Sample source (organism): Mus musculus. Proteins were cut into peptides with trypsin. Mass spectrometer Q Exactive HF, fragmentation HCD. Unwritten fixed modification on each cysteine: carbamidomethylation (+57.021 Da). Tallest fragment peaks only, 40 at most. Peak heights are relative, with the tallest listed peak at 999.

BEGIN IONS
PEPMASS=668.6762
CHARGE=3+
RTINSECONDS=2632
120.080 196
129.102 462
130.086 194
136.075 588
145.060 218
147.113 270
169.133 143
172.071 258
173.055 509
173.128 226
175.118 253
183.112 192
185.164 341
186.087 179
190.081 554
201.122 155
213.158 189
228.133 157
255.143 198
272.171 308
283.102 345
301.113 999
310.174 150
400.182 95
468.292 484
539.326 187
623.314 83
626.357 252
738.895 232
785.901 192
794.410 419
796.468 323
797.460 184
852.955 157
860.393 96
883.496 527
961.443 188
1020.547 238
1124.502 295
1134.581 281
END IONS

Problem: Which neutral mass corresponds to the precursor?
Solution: 2003.007 Da. Working: subtract the proton mass 1.00728 from the m/z, then multiply by 3.

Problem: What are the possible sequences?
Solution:
1. DGQVQTLQNHSGLSAPVPR | near certain, 99%

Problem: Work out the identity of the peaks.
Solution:
a2: 145.060
b2: 173.055
internal LS-CO: 173.128
y1: 175.118
internal LS-H2O: 183.112
internal GQ: 186.087
internal LS: 201.122
internal QV: 228.133
y2-NH3: 255.143
y2: 272.171
b3-H2O: 283.102
b3: 301.113
b4: 400.182
y4: 468.292
y5: 539.326
y12-NH3++: 623.314
y6: 626.357
y14++: 738.895
y15-NH3++: 794.410
y8: 796.468
y9: 883.496
y10: 1020.547
y11: 1134.581

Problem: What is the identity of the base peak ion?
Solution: m/z 301.113 is due to b3, that is, the first 3 residues (DGQ), charge 1+.

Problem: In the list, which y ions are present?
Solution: y1, y2, y4, y5, y6, y8, y9, y10, y11 and y14.